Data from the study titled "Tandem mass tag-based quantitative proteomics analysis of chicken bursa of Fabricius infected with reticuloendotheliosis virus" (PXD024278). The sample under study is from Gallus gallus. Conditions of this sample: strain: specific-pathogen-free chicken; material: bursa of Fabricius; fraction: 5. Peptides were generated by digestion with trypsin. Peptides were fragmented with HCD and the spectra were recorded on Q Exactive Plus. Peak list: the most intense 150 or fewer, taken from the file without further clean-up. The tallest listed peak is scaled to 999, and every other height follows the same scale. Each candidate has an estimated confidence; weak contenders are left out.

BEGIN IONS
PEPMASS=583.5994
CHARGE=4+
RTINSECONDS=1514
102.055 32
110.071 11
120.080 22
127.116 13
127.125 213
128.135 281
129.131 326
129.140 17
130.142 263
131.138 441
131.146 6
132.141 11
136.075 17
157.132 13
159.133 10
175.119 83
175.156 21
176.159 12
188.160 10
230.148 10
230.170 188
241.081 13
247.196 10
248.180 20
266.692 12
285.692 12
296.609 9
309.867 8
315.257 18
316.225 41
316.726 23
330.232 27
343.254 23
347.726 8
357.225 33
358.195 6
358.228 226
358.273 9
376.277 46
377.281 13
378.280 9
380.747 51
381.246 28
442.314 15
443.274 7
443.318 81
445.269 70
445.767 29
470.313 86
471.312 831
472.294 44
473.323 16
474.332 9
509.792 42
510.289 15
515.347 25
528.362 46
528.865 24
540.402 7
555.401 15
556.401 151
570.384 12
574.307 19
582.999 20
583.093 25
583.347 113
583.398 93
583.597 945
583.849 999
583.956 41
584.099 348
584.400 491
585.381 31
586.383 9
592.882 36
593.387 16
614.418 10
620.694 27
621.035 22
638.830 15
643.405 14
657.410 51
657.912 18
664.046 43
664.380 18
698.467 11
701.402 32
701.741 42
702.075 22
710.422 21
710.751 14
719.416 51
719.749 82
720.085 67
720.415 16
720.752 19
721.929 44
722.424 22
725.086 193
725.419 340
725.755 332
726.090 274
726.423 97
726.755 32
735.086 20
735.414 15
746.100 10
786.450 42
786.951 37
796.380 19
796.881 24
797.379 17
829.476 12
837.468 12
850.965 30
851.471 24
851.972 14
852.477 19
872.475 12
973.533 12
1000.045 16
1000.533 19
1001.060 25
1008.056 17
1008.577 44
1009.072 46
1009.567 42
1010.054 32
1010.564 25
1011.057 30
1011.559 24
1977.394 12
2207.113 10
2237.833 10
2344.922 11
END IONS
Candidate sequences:
1. (+229.16)-LEILK(+229.16)EEEEEVK(+229.16)R, confident
Precursor error: +0.8 ppm; Bond coverage: 12 of 12; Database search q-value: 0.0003; Protein: SH3 domain binding protein 1 (SH3BP1, A0A8V0YMG6); Protein positions: 186-198; Organism: Gallus gallus; Stretches of unproven order: none
Ions assigned: imm E (102.06); tag reporter (127.13); tag reporter (128.14); tag reporter (129.13); tag reporter (129.14); tag reporter (130.14); tag reporter (131.14); tag reporter (131.15); tag reporter M+1 (132.14); y1 (175.12); cleaved tag (230.17); y2++ (266.69); a1 (315.26); y3++ (316.23); y3++ M+1 (316.73); b1 (343.25); y4++ (380.75); y4++ M+1 (381.25); y5++ (445.27); y5++ M+1 (445.77); b2 (472.29); y6++ (509.79); y6++ M+1 (510.29); y2-NH3 (515.35); b5++ (528.36); b5++ M+1 (528.87); y7++ (574.31); precursor++++ (583.60); precursor++++ M+1 (583.85); precursor++++ M+2 (584.10); b3 (585.38); b3 M+1 (586.38); b6++ (592.88); b6++ M+1 (593.39); y3-NH3 (614.42); y11+++ (620.69); y8++ (638.83); b7++ (657.41); b7++ M+1 (657.91); b4 (698.47); b12+++ (719.75); b12+++ M+1 (720.09); b12+++ M+2 (720.42); b12+++ M+3 (720.75); b8++ (721.93); b8++ M+1 (722.42); b9++ (786.45); b9++ M+1 (786.95); b10++ (850.97); b10++ M+1 (851.47); b10++ M+2 (851.97); b10++ M+3 (852.48)